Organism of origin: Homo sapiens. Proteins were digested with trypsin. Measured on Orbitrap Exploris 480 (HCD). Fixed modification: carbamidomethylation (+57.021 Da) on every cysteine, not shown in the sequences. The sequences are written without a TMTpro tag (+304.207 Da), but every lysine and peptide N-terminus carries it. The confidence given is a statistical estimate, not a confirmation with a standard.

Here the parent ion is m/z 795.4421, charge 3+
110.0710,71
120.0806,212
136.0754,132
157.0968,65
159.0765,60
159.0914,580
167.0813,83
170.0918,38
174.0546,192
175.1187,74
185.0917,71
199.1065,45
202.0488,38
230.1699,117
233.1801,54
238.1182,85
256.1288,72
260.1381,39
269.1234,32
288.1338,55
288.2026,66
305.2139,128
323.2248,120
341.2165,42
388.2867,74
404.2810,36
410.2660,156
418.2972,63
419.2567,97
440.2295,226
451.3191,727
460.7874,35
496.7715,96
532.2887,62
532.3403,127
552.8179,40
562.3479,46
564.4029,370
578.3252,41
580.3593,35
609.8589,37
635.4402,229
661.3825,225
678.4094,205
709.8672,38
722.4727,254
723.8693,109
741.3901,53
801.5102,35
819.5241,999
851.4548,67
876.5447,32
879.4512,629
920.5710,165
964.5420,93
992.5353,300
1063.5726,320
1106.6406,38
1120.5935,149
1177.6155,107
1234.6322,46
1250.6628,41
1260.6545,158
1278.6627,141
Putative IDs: {"NLEW(diox)IAGGTWTPSALK": "highly likely"}
PTMs: dioxidation on W4
Chemical formula: C97[13C]14H172N22[15N]4O31
Precursor error: +0.5 ppm
Bonds covered: 15 of 15
Organism: Homo sapiens
Measured neutral mass: 2383.304 Da
Residues the ladder does not order: none
Ion assignments:
- y5, 819.52
- y1, 451.32
- b4, 879.45
- immonium W, 159.09
- y2, 564.40
- b6, 1063.57
- b5, 992.54
- y4, 722.47
- y3, 635.44
- b3, 661.38
- y6, 920.57
- b9-H2O, 1260.65
- y5²⁺, 410.27
- b7, 1120.59
- b9, 1278.66
- tag ion, 305.21
- b2, 532.34
- b8, 1177.62
- b1, 419.26
- a5, 964.54
- int(PSA-H2O), 238.12
- int(PS-H2O), 167.08
- int(PSA), 256.13
- int(PS), 185.09
- a4, 851.45
- int(PS-CO), 157.10
- int(GT), 159.08
- int(TW), 288.13
- int(TP), 199.11
- a9, 1250.66
- int(TW-CO), 260.14
- y7, 1106.64
- y5-H2O, 801.51
- y6²⁺, 460.79